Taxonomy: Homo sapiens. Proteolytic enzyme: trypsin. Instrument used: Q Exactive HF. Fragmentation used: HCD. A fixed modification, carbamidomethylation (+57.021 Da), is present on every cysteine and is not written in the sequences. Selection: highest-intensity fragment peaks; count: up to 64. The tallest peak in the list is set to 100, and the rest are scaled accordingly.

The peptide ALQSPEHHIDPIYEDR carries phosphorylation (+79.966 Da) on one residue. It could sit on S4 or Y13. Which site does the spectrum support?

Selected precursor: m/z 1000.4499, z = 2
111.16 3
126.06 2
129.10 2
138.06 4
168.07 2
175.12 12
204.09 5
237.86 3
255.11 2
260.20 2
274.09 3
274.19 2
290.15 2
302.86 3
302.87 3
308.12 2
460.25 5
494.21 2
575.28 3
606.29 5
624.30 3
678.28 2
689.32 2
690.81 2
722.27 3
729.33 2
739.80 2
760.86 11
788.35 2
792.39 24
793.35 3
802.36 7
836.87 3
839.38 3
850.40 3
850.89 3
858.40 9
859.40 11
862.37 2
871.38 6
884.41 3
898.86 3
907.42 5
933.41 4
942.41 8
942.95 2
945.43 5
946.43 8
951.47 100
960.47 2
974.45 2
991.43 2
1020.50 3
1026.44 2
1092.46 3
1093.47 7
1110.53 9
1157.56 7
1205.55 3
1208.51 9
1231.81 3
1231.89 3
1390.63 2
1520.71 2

The site of modification is S4; the peptide is ALQS[+79.9663]PEHHIDPIYEDR. y(12)++ at 760.86, y(6) at 792.39 and b(10) at 1208.51 can be matched with the modification on S4, but not with it on Y13.

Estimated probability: 0.99
Assignments:
175.12	y(1)
290.15	y(2)
792.39	y(6)
907.42	y(7)
1020.50	y(8)
1157.56	y(9)
1520.71	y(12)
760.86	y(12)++
1208.51	b(10)
859.40	y(14)-H3PO4++
1110.53	b(10)-H3PO4
951.47	p-H3PO4++
729.33	int(PEHHID)